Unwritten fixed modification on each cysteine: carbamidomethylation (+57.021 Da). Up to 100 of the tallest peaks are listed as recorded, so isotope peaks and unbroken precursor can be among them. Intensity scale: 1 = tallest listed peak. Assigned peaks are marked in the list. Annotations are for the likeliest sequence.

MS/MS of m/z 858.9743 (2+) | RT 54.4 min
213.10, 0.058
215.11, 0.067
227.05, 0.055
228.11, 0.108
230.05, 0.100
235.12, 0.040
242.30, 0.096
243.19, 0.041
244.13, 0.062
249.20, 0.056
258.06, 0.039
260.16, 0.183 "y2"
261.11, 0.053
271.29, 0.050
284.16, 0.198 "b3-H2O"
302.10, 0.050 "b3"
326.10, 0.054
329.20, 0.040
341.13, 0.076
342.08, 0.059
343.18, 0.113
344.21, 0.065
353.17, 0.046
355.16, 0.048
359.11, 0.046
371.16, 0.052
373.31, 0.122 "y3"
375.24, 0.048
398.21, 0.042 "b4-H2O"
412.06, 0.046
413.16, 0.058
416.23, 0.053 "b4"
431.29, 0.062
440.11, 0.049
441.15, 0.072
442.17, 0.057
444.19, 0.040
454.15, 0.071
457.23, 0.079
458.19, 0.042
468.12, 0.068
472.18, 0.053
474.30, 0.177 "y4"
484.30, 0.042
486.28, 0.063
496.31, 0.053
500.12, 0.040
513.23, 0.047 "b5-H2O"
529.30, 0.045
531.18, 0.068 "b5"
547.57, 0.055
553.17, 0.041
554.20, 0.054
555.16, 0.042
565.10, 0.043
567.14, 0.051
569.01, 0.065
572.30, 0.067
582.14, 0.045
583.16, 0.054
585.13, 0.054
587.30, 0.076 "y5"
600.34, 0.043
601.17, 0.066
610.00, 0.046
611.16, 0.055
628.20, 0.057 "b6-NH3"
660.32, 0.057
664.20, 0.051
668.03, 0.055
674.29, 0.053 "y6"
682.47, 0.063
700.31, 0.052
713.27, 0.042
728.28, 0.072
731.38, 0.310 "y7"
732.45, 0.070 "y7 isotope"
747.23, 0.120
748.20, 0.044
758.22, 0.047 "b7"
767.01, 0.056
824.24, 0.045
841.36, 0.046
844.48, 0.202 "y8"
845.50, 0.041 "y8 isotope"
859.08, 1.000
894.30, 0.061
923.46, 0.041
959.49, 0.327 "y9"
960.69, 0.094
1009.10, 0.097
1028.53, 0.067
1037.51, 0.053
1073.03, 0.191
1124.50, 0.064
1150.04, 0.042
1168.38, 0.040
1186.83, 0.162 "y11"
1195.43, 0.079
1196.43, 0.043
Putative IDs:
1. STLNDNLDLGSLTIIK (prob. 99%)
Calculated mass: 1715.9305 Da | Intensity explained: 28% | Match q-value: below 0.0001 | Protein's organism: Bacillus subtilis | Order not fixed by the main ion series: S1-L3, N6-L7, I15-K16

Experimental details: Material from Bacillus subtilis subsp. subtilis NCIB 3610 = ATCC 6051 = DSM 10 was analysed. Sample conditions: strain: NCIB 3610; material: pellicle biofilm cells; time: 32 h. The enzyme used for digestion was trypsin. Which fragmentation method? HCD. Fragment masses are of low resolution, good to about 0.5 m/z.